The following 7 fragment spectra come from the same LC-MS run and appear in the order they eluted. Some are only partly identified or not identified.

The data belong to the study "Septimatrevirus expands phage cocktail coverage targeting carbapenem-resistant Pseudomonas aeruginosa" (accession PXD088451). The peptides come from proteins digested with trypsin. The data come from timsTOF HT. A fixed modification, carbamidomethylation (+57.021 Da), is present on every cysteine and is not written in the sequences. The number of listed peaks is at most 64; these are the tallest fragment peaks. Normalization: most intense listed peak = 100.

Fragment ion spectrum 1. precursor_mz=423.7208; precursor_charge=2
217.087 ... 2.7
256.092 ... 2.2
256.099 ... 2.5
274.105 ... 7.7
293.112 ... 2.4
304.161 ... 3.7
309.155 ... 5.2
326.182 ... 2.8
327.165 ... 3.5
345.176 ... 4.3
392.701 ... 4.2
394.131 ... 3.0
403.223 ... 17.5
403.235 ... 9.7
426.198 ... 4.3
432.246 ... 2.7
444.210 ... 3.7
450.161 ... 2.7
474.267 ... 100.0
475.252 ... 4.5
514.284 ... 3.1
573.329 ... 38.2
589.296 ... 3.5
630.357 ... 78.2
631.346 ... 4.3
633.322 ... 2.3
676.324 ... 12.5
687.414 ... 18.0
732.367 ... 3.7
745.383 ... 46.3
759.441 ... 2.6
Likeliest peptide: TDGVAVER, secure
Intensity explained: 73%
Backbone bonds with an ion: 6 of 7
Marked peaks: 304.161 [y2], 403.235 [y3], 474.267 [y4], 573.329 [y5], 630.357 [y6], 745.383 [y7], 274.105 [b3], 444.210 [b5], 256.092 [b3-H2O], 426.198 [b5-H2O]

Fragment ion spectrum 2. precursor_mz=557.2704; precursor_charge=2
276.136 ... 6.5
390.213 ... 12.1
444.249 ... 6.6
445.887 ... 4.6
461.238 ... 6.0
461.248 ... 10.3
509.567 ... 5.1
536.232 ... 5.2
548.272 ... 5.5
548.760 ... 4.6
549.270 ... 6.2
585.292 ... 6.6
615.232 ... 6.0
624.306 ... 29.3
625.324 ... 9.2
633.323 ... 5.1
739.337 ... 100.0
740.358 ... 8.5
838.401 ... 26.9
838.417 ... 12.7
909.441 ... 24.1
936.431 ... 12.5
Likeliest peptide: GFAVDYAGASR, secure
Intensity explained: 70%
Backbone bonds with an ion: 6 of 10
Marked peaks: 390.213 [y4], 461.248 [y5], 624.306 [y6], 739.337 [y7], 838.401 [y8], 909.441 [y9], 276.136 [b3], 548.272 [parent-H2O(2+)], 548.760 [parent-NH3(2+)]

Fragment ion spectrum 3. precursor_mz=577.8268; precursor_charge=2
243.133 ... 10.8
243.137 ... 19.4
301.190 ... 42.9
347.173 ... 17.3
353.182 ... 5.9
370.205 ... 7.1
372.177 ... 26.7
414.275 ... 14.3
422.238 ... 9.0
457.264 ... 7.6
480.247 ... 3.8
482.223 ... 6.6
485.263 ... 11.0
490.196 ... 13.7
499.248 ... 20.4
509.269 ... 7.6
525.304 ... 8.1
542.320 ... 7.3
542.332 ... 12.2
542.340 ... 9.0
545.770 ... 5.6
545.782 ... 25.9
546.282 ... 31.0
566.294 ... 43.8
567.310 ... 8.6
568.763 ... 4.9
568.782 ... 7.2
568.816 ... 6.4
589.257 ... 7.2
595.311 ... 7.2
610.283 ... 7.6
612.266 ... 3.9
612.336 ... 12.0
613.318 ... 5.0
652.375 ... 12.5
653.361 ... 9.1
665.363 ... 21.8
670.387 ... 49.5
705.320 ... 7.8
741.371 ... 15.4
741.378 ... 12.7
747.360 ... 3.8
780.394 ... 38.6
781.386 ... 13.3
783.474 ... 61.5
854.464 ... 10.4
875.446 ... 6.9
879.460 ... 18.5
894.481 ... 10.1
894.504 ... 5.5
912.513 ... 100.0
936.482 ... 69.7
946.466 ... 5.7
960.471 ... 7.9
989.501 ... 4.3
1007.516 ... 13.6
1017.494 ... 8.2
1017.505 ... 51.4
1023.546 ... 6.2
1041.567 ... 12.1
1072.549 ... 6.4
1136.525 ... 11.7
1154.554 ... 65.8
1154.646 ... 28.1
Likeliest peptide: LEELQQLPGK, secure
Intensity explained: 40%
Backbone bonds with an ion: 7 of 9
Marked peaks: 301.190 [y3], 414.275 [y4], 542.332 [y5], 670.387 [y6], 783.474 [y7], 912.513 [y8], 1041.567 [y9], 243.133 [b2], 372.177 [b3], 485.263 [b4], 613.318 [b5], 741.378 [b6], 854.464 [b7], 525.304 [y5-NH3], 653.361 [y6-NH3], 894.504 [y8-H2O], 1023.546 [y9-H2O], 595.311 [b5-H2O], 457.264 [a4], 568.816 [parent-H2O(2+)], 1154.646 [parent]
Probable second peptide in the scan: M(+15.99)AGVDVGSFQK (2+), giving 422.238 [y3], 490.196 [b5], 509.269 [y4], 566.294 [y5], 665.363 [y6], 780.394 [y7], 879.460 [y8], 936.482 [y9], 1007.516 [y10]

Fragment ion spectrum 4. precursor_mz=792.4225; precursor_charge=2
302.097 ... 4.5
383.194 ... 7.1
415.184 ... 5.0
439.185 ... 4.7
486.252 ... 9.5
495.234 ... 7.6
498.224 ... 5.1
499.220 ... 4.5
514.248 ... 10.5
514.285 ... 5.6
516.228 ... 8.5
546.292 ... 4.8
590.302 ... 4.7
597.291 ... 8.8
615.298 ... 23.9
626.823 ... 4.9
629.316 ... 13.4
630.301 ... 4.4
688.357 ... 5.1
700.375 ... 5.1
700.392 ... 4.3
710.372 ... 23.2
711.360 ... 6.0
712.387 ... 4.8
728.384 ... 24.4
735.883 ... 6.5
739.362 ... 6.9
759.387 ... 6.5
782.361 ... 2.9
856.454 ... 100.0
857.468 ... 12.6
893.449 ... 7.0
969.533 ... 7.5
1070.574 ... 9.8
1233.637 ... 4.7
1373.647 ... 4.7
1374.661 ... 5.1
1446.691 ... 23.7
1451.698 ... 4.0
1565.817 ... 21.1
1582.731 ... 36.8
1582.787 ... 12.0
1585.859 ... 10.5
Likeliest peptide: LVDGETLPAAASSGAPK, probable
Intensity explained: 50%
Backbone bonds with an ion: 7 of 16
Marked peaks: 546.292 [y6], 688.357 [y8], 759.387 [y9], 856.454 [y10], 969.533 [y11], 1070.574 [y12], 735.883 [y16(2+)], 514.248 [b5], 615.298 [b6], 728.384 [b7], 597.291 [b6-H2O], 710.372 [b7-H2O], 486.252 [a5], 302.097 [int. DGE]

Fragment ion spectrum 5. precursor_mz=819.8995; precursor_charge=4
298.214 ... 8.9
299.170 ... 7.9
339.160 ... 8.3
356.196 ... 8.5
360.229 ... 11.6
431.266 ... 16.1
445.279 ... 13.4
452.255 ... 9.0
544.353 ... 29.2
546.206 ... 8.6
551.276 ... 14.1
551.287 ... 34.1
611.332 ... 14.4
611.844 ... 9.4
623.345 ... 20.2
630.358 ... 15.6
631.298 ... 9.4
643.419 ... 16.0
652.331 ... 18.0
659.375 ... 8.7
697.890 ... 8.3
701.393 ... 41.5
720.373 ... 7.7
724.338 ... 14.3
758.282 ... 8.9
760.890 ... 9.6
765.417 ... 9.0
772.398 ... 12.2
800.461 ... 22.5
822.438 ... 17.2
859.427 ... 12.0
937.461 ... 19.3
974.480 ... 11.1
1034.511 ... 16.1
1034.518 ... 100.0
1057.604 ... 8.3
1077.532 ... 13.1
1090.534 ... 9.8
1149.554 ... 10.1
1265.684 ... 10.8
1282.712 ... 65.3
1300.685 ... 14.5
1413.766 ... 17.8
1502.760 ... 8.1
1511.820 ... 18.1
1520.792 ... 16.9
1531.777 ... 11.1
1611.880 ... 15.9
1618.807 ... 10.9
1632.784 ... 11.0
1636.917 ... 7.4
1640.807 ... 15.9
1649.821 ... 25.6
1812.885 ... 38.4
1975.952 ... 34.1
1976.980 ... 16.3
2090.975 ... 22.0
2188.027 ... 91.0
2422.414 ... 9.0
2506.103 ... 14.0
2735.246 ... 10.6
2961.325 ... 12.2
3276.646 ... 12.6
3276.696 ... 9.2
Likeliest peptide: IALFVVESDDPDYYEKPFNPDGITPGSYK, secure
Intensity explained: 46%
Backbone bonds with an ion: 16 of 28
Marked peaks: 551.287 [y5], 652.331 [y6], 765.417 [y7], 822.438 [y8], 937.461 [y9], 1034.518 [y10], 760.890 [y14(2+)], 1649.821 [y15], 1812.885 [y16], 1975.952 [y17], 2090.975 [y18], 2188.027 [y19], 298.214 [b3], 445.279 [b4], 544.353 [b5], 643.419 [b6], 1502.760 [y14-H2O], 1632.784 [y15-NH3], 360.229 [int. LFV], 431.266 [int. ALFV]

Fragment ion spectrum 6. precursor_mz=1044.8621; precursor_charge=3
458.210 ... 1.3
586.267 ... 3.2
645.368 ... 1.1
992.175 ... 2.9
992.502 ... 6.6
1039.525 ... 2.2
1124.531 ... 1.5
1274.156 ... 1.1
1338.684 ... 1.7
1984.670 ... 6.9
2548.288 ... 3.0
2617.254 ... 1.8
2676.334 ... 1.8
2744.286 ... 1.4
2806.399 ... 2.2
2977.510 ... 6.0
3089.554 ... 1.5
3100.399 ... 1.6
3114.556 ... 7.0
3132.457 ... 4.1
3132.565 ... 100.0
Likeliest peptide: GTPAMGAPDLTHPGAFIYGSSFAQLQQTIR, uncertain
Marked peaks: 645.368 [y5], 992.502 [y18(2+)], 1274.156 [y23(2+)], 2806.399 [y26], 458.210 [b5], 586.267 [b7], 2744.286 [b27], 3132.565 [parent]

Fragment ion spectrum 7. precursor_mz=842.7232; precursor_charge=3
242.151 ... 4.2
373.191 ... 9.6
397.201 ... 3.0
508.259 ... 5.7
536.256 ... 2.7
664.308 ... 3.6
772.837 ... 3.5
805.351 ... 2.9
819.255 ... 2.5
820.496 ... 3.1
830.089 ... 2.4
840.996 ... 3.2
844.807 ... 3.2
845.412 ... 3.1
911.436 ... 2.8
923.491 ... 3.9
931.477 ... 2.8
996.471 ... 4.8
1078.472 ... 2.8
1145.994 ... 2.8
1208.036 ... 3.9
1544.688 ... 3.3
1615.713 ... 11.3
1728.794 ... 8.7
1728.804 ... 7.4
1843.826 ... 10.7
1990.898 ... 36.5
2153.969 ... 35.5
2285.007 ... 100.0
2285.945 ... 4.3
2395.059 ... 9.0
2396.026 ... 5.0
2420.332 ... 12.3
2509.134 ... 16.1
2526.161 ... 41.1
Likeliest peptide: LQMYFDIACEFISDRDSPYR, probable
Intensity explained: 77%
Backbone bonds with an ion: 8 of 19
Marked peaks: 397.201 [y6(2+)], 1544.688 [y12], 772.837 [y12(2+)], 1615.713 [y13], 1728.804 [y14], 1843.826 [y15], 1990.898 [y16], 2153.969 [y17], 2285.007 [y18], 242.151 [b2], 373.191 [b3], 536.256 [b4], 911.436 [b7], 2395.059 [y19-H2O], 2396.026 [y19-NH3], 508.259 [a4], 2526.161 [parent]